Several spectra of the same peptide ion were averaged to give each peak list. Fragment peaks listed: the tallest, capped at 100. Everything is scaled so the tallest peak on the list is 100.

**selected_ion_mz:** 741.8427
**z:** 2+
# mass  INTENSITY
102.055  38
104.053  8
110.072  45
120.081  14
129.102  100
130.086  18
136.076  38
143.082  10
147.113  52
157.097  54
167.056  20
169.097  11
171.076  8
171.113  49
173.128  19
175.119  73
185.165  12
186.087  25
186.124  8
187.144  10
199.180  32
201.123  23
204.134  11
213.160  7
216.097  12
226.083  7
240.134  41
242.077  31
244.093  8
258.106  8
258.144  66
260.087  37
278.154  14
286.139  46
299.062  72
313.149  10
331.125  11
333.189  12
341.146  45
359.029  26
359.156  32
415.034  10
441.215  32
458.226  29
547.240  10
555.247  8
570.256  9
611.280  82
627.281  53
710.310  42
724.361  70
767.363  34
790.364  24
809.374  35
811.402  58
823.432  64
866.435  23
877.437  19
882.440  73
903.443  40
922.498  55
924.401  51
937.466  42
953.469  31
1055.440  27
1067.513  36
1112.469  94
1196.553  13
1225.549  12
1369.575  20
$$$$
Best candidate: VGEEN[+0.9840]AAALGEYMK - confident
PTMs: deamidation on N5; Formula: C63H99N15O24S; Backbone bonds with an ion: 10 of 13; Taxon: Escherichia coli
Peak labels:
129.10: a2
882.44: y8
258.14: a3
811.40: y7
157.10: b2
627.28: y5
147.11: y1
286.14: b3
102.06: E immonium
136.08: Y immonium
441.22: y3
953.47: y9
130.09: y1-NH3
278.15: y2
570.26: y4
104.05: M immonium
258.11: internal-N[+0.9840]AA

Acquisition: Origin (species): Escherichia coli. The spectra were recorded with HCD fragmentation.